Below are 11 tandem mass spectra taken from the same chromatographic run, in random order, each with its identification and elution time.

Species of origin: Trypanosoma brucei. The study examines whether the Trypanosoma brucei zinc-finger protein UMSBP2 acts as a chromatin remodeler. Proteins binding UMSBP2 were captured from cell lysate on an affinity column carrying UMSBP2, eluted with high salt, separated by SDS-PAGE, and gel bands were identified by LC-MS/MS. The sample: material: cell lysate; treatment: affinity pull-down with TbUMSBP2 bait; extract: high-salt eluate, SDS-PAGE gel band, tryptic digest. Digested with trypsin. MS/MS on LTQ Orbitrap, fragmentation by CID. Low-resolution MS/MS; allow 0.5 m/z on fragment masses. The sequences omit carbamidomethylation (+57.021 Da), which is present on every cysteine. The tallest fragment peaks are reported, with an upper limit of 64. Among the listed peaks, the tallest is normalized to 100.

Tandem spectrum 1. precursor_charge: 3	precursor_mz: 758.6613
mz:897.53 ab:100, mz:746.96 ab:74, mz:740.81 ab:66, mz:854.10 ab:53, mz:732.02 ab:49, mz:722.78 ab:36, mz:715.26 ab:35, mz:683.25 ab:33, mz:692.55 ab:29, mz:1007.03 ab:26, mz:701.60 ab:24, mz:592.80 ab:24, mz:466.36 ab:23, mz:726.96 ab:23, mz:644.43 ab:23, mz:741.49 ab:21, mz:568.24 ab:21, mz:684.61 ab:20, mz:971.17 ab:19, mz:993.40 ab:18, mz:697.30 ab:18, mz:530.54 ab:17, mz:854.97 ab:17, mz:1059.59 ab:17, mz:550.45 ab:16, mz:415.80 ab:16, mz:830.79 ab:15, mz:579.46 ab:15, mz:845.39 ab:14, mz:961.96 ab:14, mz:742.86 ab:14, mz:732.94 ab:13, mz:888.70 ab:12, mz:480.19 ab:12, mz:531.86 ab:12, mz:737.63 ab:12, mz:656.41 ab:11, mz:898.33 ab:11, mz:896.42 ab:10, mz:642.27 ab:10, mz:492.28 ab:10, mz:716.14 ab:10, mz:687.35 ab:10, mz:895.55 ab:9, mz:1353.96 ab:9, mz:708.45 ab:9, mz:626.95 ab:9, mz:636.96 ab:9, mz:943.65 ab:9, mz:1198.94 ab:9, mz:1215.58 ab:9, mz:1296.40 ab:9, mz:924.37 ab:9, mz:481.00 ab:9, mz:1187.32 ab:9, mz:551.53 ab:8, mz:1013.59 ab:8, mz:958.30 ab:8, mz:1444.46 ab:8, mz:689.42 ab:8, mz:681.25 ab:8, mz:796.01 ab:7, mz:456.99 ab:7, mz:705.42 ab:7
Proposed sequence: ADFFSFGTNDLTQM(ox)GCGFSR
Assignment confidence: high
Matched peaks:
y16++: 897.53
y15++: 854.10
b13++: 722.78
b6: 715.26
y6: 683.25
b18++: 1007.03
y12++: 701.60
y4: 466.36
y11++: 644.43
b5: 568.24
y17++: 971.17
b6-H2O: 697.30
y7++: 415.80
y13-H2O++: 742.86
b6 isotope: 716.14
a6: 687.35
b11: 1215.58
b17-H2O++: 924.37
y8: 958.30
b13: 1444.46
Retention time: 38.4 min

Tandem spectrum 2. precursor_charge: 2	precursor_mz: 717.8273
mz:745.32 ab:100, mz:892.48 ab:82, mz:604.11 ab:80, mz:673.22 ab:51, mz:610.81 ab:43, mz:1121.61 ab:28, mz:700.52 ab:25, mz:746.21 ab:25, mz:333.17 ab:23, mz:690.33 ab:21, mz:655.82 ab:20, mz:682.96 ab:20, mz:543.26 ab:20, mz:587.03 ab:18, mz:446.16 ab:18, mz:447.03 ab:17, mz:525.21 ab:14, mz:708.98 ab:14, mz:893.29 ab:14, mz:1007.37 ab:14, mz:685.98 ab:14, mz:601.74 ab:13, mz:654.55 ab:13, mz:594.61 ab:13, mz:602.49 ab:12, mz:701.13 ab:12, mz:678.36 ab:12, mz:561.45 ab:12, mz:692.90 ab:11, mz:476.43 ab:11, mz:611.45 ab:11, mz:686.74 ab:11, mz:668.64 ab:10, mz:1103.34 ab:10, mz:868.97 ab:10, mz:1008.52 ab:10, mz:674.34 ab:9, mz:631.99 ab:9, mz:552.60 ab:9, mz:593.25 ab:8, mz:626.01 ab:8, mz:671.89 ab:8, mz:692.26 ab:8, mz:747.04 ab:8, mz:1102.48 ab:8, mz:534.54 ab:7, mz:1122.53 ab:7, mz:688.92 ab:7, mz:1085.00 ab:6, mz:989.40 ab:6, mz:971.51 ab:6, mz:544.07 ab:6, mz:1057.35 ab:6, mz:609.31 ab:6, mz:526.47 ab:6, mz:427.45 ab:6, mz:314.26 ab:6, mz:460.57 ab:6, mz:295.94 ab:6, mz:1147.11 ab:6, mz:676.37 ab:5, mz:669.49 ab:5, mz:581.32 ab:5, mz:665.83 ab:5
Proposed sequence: VDVNDM(ox)PSDLGEK
Assignment confidence: high
Matched peaks:
y7: 745.32
y8: 892.48
b6-NH3: 673.22
y11++: 610.81
y10: 1121.61
y7 isotope: 746.21
y3: 333.17
b6: 690.33
b5: 543.26
y4: 446.16
b5-H2O: 525.21
parent-H2O++: 708.98
y8 isotope: 893.29
y9: 1007.37
y5 or y10++: 561.45
y12++: 668.64
y9 isotope: 1008.52
b6-NH3 isotope: 674.34
b10: 1102.48
y10 isotope: 1122.53
b9-H2O: 971.51
b5 isotope: 544.07
b3: 314.26
Retention time: 21.1 min

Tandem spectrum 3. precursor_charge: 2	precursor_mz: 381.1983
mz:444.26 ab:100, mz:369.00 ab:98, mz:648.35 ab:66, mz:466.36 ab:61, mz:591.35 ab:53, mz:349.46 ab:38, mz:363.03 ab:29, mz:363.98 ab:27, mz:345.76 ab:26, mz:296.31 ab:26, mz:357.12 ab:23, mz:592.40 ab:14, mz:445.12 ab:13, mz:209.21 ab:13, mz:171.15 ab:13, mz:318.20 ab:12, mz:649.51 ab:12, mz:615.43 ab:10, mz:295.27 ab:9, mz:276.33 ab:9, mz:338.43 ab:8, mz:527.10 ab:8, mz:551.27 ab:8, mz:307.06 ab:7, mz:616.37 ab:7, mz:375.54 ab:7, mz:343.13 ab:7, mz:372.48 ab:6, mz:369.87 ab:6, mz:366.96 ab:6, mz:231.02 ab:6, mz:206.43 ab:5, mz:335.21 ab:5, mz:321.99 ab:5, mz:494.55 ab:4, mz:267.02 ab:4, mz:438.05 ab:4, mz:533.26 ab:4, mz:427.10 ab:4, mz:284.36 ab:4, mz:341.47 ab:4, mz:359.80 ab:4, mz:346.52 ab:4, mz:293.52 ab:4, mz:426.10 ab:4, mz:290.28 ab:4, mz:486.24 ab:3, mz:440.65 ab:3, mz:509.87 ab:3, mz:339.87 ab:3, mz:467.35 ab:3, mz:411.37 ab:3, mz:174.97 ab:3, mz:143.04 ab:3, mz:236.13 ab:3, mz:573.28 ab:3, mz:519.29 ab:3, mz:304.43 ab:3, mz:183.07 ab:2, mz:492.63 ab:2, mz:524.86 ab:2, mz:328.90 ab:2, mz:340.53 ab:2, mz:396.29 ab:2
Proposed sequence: LGM(ox)PAEK
Assignment confidence: high
Matched peaks:
y4: 444.26
y6: 648.35
y5: 591.35
y5++: 296.31
y5 isotope: 592.40
y4 isotope: 445.12
b2: 171.15
b3: 318.20
y6 isotope: 649.51
b6: 615.43
y2: 276.33
a3: 290.28
b5: 486.24
y5-H2O: 573.28
Retention time: 13.4 min

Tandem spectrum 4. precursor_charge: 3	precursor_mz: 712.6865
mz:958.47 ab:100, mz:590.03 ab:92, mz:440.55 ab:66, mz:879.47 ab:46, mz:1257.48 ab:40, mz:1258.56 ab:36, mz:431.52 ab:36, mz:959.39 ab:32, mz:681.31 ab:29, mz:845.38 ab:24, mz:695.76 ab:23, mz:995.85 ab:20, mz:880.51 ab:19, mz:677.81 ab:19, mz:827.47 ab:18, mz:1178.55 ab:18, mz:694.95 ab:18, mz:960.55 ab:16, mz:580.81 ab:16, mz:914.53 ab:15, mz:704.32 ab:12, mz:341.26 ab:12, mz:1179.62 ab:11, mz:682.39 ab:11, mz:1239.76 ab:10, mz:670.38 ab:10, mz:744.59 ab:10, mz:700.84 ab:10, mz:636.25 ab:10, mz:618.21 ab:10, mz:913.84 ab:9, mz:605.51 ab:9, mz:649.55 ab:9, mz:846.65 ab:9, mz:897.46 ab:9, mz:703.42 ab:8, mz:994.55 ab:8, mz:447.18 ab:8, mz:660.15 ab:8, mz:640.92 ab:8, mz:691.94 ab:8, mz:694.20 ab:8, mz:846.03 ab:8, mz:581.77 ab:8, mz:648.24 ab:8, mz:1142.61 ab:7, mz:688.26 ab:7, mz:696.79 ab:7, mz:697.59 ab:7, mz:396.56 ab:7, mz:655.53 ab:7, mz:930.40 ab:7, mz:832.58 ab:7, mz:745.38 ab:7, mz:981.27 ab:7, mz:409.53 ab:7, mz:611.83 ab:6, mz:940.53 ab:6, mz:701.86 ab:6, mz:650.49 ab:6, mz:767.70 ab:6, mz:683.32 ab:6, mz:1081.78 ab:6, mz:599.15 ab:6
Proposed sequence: (ac)-STIERDTLPSDPTPHHYK
Assignment confidence: high
Matched peaks:
b8: 958.47
y10++: 590.03
y7++: 440.55
y7: 879.47
b11: 1257.48
b11 isotope: 1258.56
y11+++: 431.52
b8 isotope: 959.39
y5: 681.31
b7 or b15++: 845.38
y7 isotope: 880.51
b12++: 677.81
y10: 1178.55
y10-H2O++: 580.81
y5++: 341.26
y10 isotope: 1179.62
y5 isotope: 682.39
y16+++: 636.25
b16++: 913.84
y8: 994.55
y3: 447.18
b10: 1142.61
y14++: 832.58
b8-H2O: 940.53
Retention time: 23.7 min

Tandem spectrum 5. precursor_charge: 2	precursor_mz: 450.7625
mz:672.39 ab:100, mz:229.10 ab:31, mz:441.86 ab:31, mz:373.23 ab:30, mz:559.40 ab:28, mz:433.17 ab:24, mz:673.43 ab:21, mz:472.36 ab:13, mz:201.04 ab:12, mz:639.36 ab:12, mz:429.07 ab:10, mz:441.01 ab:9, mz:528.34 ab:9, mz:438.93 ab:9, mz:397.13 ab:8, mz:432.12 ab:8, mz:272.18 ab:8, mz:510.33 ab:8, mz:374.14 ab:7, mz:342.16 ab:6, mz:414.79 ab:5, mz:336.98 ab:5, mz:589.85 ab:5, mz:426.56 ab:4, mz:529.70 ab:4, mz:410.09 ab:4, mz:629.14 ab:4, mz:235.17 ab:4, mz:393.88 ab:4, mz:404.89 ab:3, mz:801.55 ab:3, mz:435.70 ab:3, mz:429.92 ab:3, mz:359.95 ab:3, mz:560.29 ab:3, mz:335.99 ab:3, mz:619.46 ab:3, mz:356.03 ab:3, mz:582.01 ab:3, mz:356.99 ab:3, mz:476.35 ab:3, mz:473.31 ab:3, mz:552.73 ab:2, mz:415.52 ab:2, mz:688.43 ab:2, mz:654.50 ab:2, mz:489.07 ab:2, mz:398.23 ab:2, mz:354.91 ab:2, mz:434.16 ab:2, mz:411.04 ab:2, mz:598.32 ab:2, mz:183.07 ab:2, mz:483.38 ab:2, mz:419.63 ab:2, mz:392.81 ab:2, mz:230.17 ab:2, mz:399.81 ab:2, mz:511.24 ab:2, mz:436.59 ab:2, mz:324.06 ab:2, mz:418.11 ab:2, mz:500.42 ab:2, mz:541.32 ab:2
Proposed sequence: VELSVTPR
Assignment confidence: high
Matched peaks:
y6: 672.39
b2: 229.10
parent-H2O++: 441.86
y3: 373.23
y5: 559.40
y6 isotope: 673.43
y4: 472.36
a2: 201.04
b5: 528.34
y2: 272.18
b5-H2O: 510.33
y3 isotope: 374.14
b3: 342.16
y7: 801.55
y5 isotope: 560.29
y4 isotope: 473.31
b5-H2O isotope: 511.24
y5-H2O: 541.32
Retention time: 23.0 min

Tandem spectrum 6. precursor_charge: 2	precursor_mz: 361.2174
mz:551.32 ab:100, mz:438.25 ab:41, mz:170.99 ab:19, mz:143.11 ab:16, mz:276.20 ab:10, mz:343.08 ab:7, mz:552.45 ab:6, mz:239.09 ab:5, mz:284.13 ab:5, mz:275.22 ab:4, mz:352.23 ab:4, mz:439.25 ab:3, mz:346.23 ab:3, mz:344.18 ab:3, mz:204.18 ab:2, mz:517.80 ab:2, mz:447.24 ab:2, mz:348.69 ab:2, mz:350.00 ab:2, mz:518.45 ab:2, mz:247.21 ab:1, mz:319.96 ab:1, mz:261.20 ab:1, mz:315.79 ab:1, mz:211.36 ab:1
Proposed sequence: GLIYAGK
Assignment confidence: high
Matched peaks:
y5: 551.32
y4: 438.25
b2: 170.99
a2: 143.11
y5++: 276.20
y5 isotope: 552.45
b3: 284.13
y3: 275.22
parent-H2O++: 352.23
y4 isotope: 439.25
y2: 204.18
b4: 447.24
Retention time: 21.8 min

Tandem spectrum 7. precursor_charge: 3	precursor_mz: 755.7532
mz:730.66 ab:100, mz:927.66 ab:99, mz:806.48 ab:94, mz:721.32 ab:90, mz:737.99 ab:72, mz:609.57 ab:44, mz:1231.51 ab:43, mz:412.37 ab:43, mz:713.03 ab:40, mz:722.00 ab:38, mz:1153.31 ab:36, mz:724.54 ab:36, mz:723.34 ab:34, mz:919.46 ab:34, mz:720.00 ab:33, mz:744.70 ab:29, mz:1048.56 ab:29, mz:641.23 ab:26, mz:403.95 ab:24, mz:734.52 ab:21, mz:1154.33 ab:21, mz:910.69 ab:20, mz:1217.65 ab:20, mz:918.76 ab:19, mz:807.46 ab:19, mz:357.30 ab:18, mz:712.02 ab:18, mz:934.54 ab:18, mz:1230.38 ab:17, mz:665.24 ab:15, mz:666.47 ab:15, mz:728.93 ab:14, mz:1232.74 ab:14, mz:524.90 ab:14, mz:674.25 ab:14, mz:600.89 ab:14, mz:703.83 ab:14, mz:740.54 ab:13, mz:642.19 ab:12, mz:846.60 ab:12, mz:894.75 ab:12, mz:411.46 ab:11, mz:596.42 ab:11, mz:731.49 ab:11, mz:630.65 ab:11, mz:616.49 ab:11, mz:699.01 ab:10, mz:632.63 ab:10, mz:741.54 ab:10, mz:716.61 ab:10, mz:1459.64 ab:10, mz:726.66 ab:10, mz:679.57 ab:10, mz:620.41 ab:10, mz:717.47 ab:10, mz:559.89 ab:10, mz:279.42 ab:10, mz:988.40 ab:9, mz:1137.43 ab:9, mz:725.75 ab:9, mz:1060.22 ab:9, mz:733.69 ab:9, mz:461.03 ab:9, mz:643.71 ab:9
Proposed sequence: AHVSSNQPINPNSIPLALPPAK
Assignment confidence: high
Matched peaks:
b14++: 730.66
b18++: 927.66
y8: 806.48
b14-H2O++: 721.32
y12++: 609.57
y4: 412.37
b7: 724.54
y14++: 723.34
y9: 919.46
b10: 1048.56
y8++: 403.95
y12: 1217.65
y8 isotope: 807.46
b9: 934.54
b10++: 524.90
b13++: 674.25
b8++: 411.46
y6: 596.42
b12++: 630.65
b14: 1459.64
b21++: 1060.22
Retention time: 31.8 min

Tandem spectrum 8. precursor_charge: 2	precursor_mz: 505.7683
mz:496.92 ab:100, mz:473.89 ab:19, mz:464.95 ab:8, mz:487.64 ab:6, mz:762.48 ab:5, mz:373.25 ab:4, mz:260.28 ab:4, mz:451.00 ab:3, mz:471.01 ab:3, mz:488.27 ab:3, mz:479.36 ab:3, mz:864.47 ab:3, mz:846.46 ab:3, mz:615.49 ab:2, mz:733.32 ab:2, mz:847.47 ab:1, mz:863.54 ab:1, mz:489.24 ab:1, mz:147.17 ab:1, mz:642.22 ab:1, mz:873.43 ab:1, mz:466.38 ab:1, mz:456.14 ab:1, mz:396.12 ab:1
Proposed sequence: M(ox)TM(ox)EILLK
Assignment confidence: high
Matched peaks:
parent-H2O++: 496.92
y6: 762.48
y3: 373.25
y2: 260.28
b7: 864.47
b6-H2O: 733.32
y1: 147.17
b3: 396.12
Retention time: 23.7 min

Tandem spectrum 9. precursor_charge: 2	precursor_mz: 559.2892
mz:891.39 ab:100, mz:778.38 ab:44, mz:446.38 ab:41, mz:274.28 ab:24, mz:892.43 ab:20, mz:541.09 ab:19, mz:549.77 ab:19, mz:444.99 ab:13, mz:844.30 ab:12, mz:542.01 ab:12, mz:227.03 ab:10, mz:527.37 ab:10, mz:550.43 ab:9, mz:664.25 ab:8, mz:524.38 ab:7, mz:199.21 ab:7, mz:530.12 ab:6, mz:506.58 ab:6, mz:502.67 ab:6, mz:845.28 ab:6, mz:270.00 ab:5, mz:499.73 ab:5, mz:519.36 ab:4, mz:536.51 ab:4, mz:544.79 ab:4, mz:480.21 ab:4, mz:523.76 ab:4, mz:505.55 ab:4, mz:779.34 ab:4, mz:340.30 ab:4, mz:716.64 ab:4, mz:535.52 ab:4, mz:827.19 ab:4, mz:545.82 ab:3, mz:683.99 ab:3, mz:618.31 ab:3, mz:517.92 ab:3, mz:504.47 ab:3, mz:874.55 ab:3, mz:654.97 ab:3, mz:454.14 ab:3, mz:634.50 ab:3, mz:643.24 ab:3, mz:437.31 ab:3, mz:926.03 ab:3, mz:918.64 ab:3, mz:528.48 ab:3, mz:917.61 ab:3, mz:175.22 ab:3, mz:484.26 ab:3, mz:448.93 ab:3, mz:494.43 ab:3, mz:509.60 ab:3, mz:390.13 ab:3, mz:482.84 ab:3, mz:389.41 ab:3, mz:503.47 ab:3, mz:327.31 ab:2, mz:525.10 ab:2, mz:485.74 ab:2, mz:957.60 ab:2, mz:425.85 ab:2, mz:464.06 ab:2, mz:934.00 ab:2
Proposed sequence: IIINCDDVR
Assignment confidence: fairly high
Matched peaks:
y7: 891.39
y6: 778.38
y7++: 446.38
y2: 274.28
y7 isotope: 892.43
b7: 844.30
b2: 227.03
parent-H2O++: 550.43
y5: 664.25
a2: 199.21
b7 isotope: 845.28
y6 isotope: 779.34
b3: 340.30
y1: 175.22
Retention time: 24.4 min

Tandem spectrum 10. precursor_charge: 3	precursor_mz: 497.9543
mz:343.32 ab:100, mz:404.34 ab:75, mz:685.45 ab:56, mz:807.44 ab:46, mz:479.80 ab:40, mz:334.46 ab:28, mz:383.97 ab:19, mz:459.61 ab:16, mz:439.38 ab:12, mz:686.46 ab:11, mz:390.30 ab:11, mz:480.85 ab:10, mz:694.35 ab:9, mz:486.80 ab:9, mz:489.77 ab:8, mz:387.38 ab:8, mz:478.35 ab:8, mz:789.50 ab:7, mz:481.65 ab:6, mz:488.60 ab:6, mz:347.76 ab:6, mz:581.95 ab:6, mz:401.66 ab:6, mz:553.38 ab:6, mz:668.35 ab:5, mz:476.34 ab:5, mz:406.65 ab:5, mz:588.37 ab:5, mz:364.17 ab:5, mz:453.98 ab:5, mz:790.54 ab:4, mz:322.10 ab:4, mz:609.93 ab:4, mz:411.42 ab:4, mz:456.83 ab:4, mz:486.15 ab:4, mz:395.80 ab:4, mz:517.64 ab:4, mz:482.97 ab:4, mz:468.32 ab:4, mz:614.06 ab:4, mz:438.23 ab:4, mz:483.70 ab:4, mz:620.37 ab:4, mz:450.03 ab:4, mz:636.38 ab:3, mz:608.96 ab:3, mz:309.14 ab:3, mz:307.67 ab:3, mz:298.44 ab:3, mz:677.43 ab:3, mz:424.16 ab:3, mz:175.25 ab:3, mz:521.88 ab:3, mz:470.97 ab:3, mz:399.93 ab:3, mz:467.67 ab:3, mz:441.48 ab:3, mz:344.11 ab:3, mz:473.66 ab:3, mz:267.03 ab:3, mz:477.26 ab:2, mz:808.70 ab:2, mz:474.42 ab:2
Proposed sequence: QHLAPFLPNSVLR
Assignment confidence: high
Matched peaks:
y6++: 343.32
b7++: 404.34
y6: 685.45
b7: 807.44
y6-H2O++: 334.46
y6 isotope: 686.46
b6: 694.35
y3: 387.38
y5: 588.37
y1: 175.25
Retention time: 33.9 min

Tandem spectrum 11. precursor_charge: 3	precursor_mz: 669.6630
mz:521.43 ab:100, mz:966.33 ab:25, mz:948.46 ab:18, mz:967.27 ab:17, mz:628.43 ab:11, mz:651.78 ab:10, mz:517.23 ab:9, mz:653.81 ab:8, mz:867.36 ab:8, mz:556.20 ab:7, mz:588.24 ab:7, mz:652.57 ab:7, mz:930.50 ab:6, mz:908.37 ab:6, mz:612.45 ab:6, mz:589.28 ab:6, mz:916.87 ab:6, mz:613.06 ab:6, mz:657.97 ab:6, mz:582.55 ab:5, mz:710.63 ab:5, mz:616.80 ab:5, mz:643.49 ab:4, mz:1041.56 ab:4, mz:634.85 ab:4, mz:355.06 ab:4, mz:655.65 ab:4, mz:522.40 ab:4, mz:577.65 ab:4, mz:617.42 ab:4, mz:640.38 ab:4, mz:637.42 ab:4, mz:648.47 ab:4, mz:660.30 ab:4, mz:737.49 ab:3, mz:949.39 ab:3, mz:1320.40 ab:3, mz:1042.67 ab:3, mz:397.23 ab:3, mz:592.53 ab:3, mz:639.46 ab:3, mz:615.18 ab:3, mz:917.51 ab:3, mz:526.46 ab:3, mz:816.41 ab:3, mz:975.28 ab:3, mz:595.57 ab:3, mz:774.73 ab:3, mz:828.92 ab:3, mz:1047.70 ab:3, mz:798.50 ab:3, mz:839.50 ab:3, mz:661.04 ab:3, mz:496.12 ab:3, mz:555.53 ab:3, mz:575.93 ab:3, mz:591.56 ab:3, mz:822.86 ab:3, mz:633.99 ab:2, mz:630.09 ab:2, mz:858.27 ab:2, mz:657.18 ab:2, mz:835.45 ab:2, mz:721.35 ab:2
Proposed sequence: TYQETETIPQEVADQVR
Assignment confidence: high
Matched peaks:
y9++: 521.43
b8: 966.33
b8-H2O: 948.46
b8 isotope: 967.27
y11++: 628.43
b11-H2O++: 651.78
y4: 517.23
y5: 588.24
y9: 1041.56
y9 isotope: 1042.67
y7: 816.41
Retention time: 31.2 min